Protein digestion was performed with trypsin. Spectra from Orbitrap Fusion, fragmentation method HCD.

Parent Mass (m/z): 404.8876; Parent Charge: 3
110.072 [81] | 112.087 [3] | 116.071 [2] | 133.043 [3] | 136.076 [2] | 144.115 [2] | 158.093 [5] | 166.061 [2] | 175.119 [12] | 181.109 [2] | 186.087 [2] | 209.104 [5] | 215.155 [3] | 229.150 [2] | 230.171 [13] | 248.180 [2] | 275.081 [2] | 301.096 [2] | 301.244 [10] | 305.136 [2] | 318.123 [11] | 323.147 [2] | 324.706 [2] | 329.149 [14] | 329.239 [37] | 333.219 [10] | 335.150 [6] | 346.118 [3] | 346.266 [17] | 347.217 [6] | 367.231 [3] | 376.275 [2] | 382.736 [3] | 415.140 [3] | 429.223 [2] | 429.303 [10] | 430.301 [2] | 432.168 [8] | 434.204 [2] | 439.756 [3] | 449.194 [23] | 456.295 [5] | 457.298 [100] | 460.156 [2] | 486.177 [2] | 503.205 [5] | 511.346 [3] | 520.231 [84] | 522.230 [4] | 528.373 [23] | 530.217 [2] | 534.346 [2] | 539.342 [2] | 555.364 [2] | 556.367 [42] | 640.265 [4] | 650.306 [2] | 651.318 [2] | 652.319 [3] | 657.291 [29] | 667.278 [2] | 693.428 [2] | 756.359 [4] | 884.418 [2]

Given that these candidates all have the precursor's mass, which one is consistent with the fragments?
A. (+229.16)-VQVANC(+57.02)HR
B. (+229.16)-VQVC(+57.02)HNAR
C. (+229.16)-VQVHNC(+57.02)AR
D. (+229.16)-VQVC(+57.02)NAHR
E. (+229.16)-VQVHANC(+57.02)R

Selected: E, (+229.16)-VQVHANC(+57.02)R. Matched b and y ions: 8 for A, 8 for B, 11 for C, 8 for D and 15 for E.

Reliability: 0.99
Fragment annotation: y1 at 175.119 | y2 at 335.150 | y3 at 449.194 | y4 at 520.231 | y5 at 657.291 | y5(2+) at 329.149 | y6 at 756.359 | y7 at 884.418 | b1 at 329.239 | b2 at 457.298 | b3 at 556.367 | b4 at 693.428 | b4(2+) at 347.217 | b5(2+) at 382.736 | b6(2+) at 439.756 | y1-NH3 at 158.093 | y2-NH3 at 318.123 | y3-NH3 at 432.168 | y4-NH3 at 503.205 | y5-NH3 at 640.265 | b3-NH3 at 539.342 | a1 at 301.244 | a2 at 429.303 | a3 at 528.373 | HA-CO internal at 181.109 | AN internal at 186.087 | HA internal at 209.104 | NC(+57.02) internal at 275.081 | HAN internal at 323.147 | ANC(+57.02) internal at 346.118 | imm(H) at 110.072 | imm(R-NH3) at 112.087 | imm(C(cam)) at 133.043 | whole tag at 230.171